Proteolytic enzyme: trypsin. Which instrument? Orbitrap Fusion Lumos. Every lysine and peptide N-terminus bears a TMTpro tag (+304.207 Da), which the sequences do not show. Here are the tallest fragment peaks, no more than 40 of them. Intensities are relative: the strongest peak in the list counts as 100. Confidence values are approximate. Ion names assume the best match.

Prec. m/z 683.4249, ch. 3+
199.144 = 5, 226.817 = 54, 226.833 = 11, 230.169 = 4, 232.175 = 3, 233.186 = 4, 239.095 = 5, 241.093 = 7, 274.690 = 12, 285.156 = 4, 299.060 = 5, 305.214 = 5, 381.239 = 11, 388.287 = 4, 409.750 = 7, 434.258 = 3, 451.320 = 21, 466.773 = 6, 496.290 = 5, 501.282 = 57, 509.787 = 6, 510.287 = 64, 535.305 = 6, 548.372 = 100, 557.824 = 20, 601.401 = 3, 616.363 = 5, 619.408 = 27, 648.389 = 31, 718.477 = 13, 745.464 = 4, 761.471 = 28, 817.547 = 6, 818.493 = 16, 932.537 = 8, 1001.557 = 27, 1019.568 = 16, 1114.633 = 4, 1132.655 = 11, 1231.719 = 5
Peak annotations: 451.320 -> y1 +K, 548.372 -> y2 +P, 274.690 -> y2 2+, 619.408 -> y3 +A, 718.477 -> y4 +V, 817.547 -> y5 +V, 434.258 -> b1 +E, 535.305 -> b2 +T, 648.389 -> b3 +L, 761.471 -> b4 +L, 818.493 -> b5 +G, 932.537 -> b6 +N, 1019.568 -> b7 +S, 1132.655 -> b8 +L, 1231.719 -> b9 +V, 601.401 -> y3-H2O, 1001.557 -> b7-H2O, 1114.633 -> b8-H2O, 199.144 -> int(VV), 285.156 -> int(LGN), 305.214 -> intact tag
Top candidate: ETLLGNSLVVVAPK
Confidence: secure
Not ruled out: none close
Error: -0.5 ppm | Share of listed intensity explained: 56% | Backbone bonds with an ion: 13 of 13 | Order not shown by the fragments: none